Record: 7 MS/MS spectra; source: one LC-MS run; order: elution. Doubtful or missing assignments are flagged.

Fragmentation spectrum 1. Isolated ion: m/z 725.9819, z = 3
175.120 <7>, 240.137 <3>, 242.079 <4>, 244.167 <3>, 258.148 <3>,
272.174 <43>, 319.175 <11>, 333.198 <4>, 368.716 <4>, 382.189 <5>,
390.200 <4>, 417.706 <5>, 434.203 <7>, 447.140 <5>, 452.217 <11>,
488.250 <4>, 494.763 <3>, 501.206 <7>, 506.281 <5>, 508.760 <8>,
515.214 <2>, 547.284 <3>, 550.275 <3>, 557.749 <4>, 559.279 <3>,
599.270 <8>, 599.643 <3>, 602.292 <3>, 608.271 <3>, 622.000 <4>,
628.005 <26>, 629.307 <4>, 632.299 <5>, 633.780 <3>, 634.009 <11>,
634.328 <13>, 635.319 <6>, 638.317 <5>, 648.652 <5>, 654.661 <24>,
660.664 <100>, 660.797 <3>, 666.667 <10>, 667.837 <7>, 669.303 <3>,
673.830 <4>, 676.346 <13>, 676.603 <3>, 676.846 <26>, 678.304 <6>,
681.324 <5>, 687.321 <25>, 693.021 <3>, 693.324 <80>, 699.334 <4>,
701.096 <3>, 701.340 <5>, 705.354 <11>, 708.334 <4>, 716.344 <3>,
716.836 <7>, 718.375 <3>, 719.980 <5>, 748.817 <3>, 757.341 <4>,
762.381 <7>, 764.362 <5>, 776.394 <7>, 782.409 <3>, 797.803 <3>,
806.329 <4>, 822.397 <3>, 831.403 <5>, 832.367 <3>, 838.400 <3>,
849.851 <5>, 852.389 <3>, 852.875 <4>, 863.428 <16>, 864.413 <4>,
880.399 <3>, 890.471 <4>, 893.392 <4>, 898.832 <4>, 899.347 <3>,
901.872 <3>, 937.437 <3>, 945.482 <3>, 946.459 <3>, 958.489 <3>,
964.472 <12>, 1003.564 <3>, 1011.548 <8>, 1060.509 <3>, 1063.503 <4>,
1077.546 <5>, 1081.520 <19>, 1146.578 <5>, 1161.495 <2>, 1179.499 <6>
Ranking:
1. LS(ph)RS(ph)RTAS(ph)LTSAASIDGSR, long shot
2. LS(ph)RSRT(ph)AS(ph)LTSAASIDGSR, long shot
3. LSRS(ph)RT(ph)AS(ph)LTSAASIDGSR, long shot
Positional isomers that this scan does not fully resolve.
Organism: Mus musculus | Observed mass: 2174.924 Da
Fragment ions, taking the likeliest candidate:
* 175.120 = y1+
* 319.175 = y3+
* 382.189 = b6-H3PO4++
* 417.706 = b7-H3PO4++
* 434.203 = y4+
* 501.206 = b8-H3PO4++
* 547.284 = y5+
* 557.749 = b9-H3PO4++
* 608.271 = b10-H3PO4++
* 634.328 = y6+
* 693.324 = parent-H3PO4+++
* 705.354 = y7+
* 719.980 = parent-H2O+++
* 776.394 = y8+
* 806.329 = b14-H2O++
* 863.428 = y9+
* 880.399 = b16-H3PO4++
* 946.459 = y10-H2O+
* 964.472 = y10+
* 1077.546 = y11+
* 1146.578 = y12-H3PO4+

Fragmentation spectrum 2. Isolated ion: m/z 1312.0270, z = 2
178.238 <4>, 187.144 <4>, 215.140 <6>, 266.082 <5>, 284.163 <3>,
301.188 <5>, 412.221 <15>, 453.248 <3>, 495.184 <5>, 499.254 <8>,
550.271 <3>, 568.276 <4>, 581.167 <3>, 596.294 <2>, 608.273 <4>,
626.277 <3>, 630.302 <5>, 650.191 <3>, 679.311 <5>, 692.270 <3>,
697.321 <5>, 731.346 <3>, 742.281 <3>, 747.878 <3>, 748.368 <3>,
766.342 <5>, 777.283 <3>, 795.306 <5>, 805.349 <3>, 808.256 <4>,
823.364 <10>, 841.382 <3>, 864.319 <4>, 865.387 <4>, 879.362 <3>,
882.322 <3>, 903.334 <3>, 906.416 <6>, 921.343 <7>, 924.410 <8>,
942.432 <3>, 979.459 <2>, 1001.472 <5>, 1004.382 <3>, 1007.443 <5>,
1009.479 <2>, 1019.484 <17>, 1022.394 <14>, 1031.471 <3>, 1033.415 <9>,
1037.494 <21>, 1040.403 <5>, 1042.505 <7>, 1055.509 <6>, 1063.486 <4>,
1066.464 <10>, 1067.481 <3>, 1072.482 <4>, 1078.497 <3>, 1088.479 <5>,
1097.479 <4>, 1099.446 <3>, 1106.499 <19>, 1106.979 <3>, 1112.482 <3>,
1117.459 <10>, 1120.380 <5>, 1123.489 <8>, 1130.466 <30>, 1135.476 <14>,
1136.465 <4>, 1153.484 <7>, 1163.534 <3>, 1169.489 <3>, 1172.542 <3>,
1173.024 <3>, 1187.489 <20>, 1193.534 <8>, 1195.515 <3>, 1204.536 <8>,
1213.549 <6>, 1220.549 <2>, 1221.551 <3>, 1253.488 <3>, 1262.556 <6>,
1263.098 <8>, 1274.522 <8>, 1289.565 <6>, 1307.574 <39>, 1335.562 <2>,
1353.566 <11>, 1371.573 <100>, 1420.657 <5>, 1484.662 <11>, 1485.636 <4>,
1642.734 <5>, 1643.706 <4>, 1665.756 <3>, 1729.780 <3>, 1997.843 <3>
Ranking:
1. TLS(ph)QSS(ph)ESGTLPSGPPGHTM(ox)EVSC(cam) selected as M+1, toss-up
2. TLSQS(ph)S(ph)ESGTLPSGPPGHTM(ox)EVSC(cam) selected as M+1, long shot
3. TLS(ph)QSSES(ph)GTLPSGPPGHTM(ox)EVSC(cam) selected as M+1, long shot
Positional isomers that this scan does not fully resolve.
Organism: Mus musculus | Observed mass: 2622.039 Da (M+1 peak)
Fragment ions, taking the likeliest candidate:
* 187.144 = a2+
* 215.140 = b2+
* 266.082 = y2+
* 284.163 = b3-H3PO4+
* 412.221 = b4-H3PO4+
* 499.254 = b5-H3PO4+
* 742.281 = y6+
* 795.306 = b7-H3PO4+
* 865.387 = y17++
* 882.322 = b8-H3PO4+
* 1033.415 = y9+
* 1040.403 = b10-H3PO4+
* 1066.464 = y10-CH4SO+
* 1120.380 = b10-H2O+
* 1123.489 = y11-CH4SO+
* 1130.466 = y10+
* 1153.484 = b11-H3PO4+
* 1169.489 = y11-H2O+
* 1187.489 = y11+
* 1274.522 = y12+
* 1307.574 = y13-CH4SO+
* 1353.566 = y13-H2O+
* 1371.573 = y13+
* 1420.657 = y14-CH4SO+
* 1484.662 = y14+
* 1642.734 = y16+
* 1665.756 = y17-CH4SO+
* 1729.780 = y17+

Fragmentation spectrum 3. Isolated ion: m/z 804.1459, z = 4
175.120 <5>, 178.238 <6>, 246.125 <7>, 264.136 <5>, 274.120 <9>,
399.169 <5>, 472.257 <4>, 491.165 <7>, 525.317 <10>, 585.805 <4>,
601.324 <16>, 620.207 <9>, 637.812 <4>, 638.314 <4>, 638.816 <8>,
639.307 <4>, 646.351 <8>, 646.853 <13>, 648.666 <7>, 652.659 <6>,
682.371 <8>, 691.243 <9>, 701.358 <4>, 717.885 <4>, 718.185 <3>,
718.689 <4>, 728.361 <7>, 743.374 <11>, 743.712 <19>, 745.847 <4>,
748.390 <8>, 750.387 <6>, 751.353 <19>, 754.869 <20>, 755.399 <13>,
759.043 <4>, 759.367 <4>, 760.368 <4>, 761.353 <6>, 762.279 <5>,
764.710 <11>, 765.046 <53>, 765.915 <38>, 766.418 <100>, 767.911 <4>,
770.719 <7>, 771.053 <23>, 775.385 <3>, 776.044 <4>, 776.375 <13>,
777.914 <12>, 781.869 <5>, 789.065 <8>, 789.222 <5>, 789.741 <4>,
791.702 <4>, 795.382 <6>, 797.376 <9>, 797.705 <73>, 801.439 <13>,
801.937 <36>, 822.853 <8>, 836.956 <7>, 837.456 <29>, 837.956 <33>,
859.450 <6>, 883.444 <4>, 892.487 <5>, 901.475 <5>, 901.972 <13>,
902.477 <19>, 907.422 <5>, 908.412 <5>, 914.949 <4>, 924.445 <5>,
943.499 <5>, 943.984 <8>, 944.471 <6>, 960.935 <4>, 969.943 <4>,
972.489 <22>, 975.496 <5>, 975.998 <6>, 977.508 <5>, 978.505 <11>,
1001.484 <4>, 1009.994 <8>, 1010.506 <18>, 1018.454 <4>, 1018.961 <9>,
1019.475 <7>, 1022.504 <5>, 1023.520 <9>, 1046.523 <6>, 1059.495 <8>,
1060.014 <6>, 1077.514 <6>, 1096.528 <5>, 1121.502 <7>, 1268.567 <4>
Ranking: none found
Observed mass: 3212.554 Da

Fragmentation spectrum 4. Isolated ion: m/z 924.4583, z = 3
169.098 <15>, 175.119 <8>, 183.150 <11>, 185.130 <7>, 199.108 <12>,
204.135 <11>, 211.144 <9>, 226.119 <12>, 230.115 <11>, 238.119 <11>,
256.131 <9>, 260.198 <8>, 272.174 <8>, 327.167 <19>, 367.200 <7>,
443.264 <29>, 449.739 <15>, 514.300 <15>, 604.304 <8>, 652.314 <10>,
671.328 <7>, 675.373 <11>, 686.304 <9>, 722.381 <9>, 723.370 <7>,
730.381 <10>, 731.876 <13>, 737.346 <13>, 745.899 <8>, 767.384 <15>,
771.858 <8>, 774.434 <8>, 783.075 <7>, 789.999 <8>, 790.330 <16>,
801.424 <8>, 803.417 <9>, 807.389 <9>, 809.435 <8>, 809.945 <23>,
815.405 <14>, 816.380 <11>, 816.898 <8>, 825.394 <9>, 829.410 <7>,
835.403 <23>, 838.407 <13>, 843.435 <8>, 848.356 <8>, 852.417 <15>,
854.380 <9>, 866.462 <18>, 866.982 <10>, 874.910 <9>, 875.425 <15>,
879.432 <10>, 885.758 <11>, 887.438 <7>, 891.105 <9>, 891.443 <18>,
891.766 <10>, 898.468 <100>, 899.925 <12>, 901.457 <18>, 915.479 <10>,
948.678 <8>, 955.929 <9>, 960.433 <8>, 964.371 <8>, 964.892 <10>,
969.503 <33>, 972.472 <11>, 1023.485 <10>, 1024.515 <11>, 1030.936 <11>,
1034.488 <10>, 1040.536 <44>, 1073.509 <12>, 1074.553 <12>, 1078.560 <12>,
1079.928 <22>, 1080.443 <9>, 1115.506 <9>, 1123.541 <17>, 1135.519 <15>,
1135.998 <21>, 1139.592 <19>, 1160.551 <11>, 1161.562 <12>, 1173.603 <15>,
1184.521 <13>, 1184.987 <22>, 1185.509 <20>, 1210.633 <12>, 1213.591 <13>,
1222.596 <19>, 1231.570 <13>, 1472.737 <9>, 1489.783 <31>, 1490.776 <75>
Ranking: no confident match
Observed mass: 2770.353 Da

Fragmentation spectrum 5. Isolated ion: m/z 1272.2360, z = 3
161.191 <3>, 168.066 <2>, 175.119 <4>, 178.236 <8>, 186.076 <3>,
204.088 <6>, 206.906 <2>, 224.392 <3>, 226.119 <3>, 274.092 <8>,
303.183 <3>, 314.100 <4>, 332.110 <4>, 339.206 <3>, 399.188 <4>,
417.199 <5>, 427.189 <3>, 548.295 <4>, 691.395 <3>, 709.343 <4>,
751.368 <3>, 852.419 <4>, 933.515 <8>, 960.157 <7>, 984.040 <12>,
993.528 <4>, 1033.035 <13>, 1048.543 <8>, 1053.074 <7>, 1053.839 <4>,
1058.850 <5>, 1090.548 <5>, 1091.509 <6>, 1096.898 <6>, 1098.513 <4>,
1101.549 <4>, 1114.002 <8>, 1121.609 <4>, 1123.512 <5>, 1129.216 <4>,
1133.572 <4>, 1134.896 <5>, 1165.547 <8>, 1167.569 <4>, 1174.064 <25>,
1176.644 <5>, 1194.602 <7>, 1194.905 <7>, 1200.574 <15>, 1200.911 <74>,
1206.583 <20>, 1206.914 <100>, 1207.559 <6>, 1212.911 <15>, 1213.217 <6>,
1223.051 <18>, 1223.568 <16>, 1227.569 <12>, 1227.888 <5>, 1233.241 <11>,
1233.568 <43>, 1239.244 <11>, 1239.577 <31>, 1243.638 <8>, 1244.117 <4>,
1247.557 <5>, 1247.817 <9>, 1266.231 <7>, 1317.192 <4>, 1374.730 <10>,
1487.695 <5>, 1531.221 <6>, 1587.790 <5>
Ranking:
1. ESDILS(ph)DEDEDFHHPLKQGS(ph)PTKDIEIQFQR selected as M+1, likely
2. ES(ph)DILSDEDEDFHHPLKQGS(ph)PTKDIEIQFQR selected as M+1, long shot
Positional isomers that this scan does not fully resolve.
Organism: Mus musculus | Observed mass: 3813.686 Da (M+1 peak)
Fragment ions, taking the likeliest candidate:
* 175.119 = y1+
* 303.183 = y2+
* 314.100 = b3-H2O+
* 332.110 = b3+
* 427.189 = b4-H2O+
* 691.395 = y5+
* 933.515 = y7+
* 984.040 = y17-H3PO4++
* 1033.035 = y17++
* 1048.543 = y8+
* 1101.549 = y18++
* 1176.644 = y9+
* 1239.244 = parent-H3PO4+++
* 1239.577 = parent-H3PO4+++ M+1
* 1243.638 = y20++
* 1266.231 = parent-NH3+++
* 1374.730 = y11+
* 1487.695 = y24++

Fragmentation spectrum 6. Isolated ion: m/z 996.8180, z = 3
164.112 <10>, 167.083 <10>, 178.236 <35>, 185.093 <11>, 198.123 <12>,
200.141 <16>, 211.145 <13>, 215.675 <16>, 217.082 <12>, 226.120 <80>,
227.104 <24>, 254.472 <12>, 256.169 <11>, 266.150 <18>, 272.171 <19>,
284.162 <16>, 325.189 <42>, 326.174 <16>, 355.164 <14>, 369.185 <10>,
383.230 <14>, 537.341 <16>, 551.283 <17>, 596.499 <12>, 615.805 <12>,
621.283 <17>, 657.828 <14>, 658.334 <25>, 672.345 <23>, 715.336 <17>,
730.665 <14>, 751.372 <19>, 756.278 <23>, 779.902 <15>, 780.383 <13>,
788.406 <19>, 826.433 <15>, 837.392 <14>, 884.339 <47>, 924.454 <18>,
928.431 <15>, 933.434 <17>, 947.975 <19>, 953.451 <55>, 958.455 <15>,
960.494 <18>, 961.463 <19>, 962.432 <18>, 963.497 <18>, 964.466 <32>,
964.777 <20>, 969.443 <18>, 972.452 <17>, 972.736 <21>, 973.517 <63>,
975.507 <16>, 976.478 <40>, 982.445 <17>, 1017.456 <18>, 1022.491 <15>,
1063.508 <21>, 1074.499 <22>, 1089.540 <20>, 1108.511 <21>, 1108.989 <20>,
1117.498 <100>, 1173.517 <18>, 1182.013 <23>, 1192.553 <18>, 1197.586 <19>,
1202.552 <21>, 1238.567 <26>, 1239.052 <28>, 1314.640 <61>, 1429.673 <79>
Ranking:
1. KASKGAGTSLDYS(ph)LVDPEDPC(cam)ILDISR selected as M+1, long shot
2. KAS(ph)KGAGTSLDYSLVDPEDPC(cam)ILDISR selected as M+1, long shot
3. KASKGAGTS(ph)LDYSLVDPEDPC(cam)ILDISR selected as M+1, long shot
4. KASKGAGT(ph)SLDYSLVDPEDPC(cam)ILDISR selected as M+1, long shot
Positional isomers that this scan does not fully resolve.
Observed mass: 2987.432 Da (M+1 peak)
Fragment ions, taking the likeliest candidate:
* 200.141 = b2+
* 272.171 = b6++
* 657.828 = y11++
* 658.334 = y11++ M+1
* 715.336 = y12++
* 788.406 = b16-H3PO4++
* 837.392 = b16++
* 973.517 = y8+
* 1314.640 = y11+
* 1429.673 = y12+

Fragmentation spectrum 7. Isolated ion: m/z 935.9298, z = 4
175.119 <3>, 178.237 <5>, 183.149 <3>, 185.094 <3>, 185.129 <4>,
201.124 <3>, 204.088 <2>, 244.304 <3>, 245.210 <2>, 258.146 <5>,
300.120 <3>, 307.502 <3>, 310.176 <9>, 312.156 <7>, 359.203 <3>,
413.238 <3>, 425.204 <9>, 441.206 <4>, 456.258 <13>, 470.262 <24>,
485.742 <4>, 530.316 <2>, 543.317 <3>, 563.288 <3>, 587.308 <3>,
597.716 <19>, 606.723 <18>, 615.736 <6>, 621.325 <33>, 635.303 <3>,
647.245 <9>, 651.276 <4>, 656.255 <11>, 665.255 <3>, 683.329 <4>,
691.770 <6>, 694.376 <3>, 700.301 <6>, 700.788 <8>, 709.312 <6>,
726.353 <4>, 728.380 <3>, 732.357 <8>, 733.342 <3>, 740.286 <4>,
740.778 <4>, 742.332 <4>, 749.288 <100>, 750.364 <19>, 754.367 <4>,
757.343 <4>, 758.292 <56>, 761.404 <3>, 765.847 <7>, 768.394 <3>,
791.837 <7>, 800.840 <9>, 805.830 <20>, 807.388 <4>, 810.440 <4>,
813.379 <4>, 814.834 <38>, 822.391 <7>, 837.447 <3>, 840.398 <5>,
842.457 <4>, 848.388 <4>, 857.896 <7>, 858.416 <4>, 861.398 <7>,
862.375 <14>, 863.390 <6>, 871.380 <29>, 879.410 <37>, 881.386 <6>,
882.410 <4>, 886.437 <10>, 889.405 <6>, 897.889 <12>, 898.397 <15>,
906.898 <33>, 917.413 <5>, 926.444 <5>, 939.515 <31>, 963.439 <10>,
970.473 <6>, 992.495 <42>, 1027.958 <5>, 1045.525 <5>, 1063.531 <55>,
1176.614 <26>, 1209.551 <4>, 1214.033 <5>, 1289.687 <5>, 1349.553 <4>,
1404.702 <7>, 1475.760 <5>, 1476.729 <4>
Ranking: unidentified
Observed mass: 3739.690 Da

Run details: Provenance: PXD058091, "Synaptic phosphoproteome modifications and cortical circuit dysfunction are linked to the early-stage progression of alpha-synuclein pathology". In terms of species, the sample is from Mus musculus. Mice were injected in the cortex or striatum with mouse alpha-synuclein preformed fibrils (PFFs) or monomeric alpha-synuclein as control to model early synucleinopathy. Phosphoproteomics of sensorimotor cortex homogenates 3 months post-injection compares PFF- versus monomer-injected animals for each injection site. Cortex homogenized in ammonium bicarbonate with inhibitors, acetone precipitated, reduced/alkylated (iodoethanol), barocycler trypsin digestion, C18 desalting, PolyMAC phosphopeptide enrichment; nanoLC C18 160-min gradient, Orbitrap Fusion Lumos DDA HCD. Conditions of this sample: strain: C57; material: sensorimotor cortex homogenate; treatment: alpha-synuclein preformed fibrils; time: 3 months post-injection; extract: phosphopeptide enrichment (PolyMAC). Protein digestion was performed with trypsin. Spectra from Orbitrap Fusion Lumos, fragmentation method HCD.